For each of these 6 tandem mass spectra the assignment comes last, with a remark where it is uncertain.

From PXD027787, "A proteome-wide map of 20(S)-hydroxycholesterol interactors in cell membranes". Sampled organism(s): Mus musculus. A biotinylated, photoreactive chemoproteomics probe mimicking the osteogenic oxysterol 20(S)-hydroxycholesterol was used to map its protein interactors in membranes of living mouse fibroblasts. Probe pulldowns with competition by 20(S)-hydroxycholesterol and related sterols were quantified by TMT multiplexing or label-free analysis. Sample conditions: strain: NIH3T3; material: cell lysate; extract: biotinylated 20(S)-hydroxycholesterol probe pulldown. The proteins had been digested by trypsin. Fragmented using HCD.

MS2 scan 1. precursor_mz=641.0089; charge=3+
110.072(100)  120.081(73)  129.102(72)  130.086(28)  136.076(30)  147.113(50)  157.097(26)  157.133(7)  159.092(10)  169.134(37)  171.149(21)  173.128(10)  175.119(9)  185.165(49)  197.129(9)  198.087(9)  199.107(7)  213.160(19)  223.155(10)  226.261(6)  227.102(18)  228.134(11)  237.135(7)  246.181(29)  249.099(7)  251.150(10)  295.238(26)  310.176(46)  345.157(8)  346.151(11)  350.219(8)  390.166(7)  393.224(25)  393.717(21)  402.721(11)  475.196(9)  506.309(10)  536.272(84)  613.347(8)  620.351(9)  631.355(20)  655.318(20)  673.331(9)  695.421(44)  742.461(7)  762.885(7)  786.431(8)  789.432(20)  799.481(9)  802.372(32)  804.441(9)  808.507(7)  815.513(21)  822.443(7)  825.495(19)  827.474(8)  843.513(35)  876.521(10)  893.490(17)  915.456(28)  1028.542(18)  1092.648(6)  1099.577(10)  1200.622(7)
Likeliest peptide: [Carbamyl]-LVHINTTALLEHPEYK
Confidence in the match: fairly high
Ion assignments:
110.072	imm H
129.102	a1
130.086	y1-NH3
136.076	imm Y
147.113	y1
157.097	b1
199.107	internal-PE-CO
223.155	internal-HI-CO
227.102	internal-PE
228.134	internal-IN
237.135	internal-VH
251.150	internal-HI
310.176	y2
350.219	internal-VHI
390.166	internal-PEY
393.224	b3
402.721	b7-H2O^2+
506.309	b4
536.272	y4
620.351	b5
655.318	y5-H2O
673.331	y5
802.372	y6
804.441	b7-H2O
822.443	b7
893.490	b8
915.456	y7
1028.542	y8
1099.577	y9
1200.622	y10

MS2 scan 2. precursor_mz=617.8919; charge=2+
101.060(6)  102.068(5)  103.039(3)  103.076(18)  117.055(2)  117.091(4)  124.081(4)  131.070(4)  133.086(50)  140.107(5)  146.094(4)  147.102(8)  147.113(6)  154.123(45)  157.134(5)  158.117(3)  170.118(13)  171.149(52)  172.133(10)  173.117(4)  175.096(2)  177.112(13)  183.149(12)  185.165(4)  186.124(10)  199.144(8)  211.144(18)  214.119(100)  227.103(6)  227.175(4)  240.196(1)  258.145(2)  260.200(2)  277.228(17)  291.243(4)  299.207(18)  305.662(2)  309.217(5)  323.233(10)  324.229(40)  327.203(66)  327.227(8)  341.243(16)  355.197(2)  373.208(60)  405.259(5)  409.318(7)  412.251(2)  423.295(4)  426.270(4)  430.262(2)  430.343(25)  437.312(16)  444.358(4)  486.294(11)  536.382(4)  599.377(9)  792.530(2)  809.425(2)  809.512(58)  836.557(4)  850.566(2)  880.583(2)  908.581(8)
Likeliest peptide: [Carbamyl]-GLLVPILLPEK
Confidence in the match: fairly high
Ion assignments:
147.113	y1
183.149	internal-PI-CO
186.124	a2
211.144	internal-PI
214.119	b2
227.103	internal-PE
227.175	internal-LL
258.145	y2-H2O
299.207	a3
324.229	internal-PIL
327.203	b3
355.197	y3-H2O
373.208	y3
405.259	y7^2+
423.295	internal-LLVP
426.270	b4
437.312	internal-PILL
486.294	y4
599.377	y5
809.512	y7
908.581	y8

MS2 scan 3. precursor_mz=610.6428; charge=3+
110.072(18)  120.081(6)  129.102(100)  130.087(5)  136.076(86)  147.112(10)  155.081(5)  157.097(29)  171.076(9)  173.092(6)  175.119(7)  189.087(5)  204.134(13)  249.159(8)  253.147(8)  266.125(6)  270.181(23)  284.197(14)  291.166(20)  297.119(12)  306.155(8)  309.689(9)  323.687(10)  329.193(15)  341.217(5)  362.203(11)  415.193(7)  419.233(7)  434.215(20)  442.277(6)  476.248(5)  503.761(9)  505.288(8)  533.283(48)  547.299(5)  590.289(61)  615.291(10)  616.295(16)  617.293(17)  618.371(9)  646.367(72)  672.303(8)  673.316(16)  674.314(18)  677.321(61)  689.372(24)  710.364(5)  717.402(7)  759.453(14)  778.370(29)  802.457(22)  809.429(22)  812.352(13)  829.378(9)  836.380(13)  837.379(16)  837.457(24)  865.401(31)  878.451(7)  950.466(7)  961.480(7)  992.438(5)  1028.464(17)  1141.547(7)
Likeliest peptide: no peptide assigned

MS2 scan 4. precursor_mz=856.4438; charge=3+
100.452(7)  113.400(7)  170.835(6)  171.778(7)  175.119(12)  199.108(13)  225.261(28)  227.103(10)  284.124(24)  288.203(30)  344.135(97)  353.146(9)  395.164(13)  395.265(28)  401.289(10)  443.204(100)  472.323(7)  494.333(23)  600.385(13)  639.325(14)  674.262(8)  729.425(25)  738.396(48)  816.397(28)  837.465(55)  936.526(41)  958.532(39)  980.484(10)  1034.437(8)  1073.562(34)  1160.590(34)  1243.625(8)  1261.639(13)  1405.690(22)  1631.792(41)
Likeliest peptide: [Carbamyl]-YHVPVVVVPEGSTSDTQEQAILR
Confidence in the match: fairly high
Ion assignments:
175.119	y1
199.108	internal-PE-CO
227.103	internal-PE
284.124	internal-PEG
288.203	y2
344.135	b2
395.265	internal-VPVV
401.289	y3
443.204	b3
472.323	y4
494.333	internal-PVVVV
600.385	y5
639.325	b5
729.425	y6
738.396	b6
816.397	y15^2+
837.465	b7
936.526	b8
958.532	y8
1073.562	y9
1160.590	y10
1243.625	y11-H2O
1261.639	y11
1405.690	y13
1631.792	y15

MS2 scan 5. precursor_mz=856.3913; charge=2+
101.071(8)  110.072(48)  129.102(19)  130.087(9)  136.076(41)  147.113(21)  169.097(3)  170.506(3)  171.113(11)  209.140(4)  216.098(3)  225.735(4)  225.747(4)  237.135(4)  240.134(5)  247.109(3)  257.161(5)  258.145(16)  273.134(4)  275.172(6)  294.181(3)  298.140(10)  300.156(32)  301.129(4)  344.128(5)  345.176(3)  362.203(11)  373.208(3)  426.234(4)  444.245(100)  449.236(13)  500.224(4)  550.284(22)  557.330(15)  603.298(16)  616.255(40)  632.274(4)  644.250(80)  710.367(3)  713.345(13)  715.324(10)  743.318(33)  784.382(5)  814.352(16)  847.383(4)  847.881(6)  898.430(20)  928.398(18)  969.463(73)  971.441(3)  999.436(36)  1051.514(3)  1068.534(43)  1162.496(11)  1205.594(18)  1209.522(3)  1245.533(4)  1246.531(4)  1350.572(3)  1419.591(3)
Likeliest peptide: C[Pyro-carbamidomethyl]LSYHVANAYTSSQK
Confidence in the match: medium
Ion assignments:
101.071	imm Q
110.072	imm H
129.102	y1-H2O
130.087	y1-NH3
136.076	imm Y
147.113	y1
171.113	internal-VA
209.140	internal-HV-CO
216.098	internal-SQ
237.135	internal-HV
257.161	y2-H2O
258.145	y2-NH3
273.134	internal-YH-CO
275.172	y2
301.129	internal-YH
344.128	b3
345.176	y3-NH3
362.203	y3
449.236	y4
500.224	b9^2+
550.284	y5
603.298	y11^2+
616.255	a5
632.274	b11^2+
644.250	b5
713.345	y6
715.324	a6
743.318	b6
784.382	y7
814.352	b7
847.383	parent-H2O^2+
847.881	parent-NH3^2+
898.430	y8
928.398	b8
969.463	y9
971.441	a9
999.436	b9
1051.514	y10-NH3
1068.534	y10
1162.496	b10
1205.594	y11
1245.533	b11-H2O
1246.531	b11-NH3
1350.572	b12
1419.591	b13-H2O

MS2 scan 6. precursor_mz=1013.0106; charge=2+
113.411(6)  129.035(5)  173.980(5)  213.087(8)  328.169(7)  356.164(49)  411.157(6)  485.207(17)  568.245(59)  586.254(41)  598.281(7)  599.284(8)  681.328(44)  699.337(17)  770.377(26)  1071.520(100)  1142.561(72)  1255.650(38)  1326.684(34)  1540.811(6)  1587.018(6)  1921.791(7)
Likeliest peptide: C[Pyro-carbamidomethyl]LVETLALAPHEEYIQR
Confidence in the match: low
Ion assignments:
328.169	a3
356.164	b3
485.207	b4
568.245	b5-H2O
586.254	b5
681.328	b6-H2O
699.337	b6
770.377	b7
1071.520	y8
1142.561	y9
1255.650	y10
1326.684	y11
1540.811	y13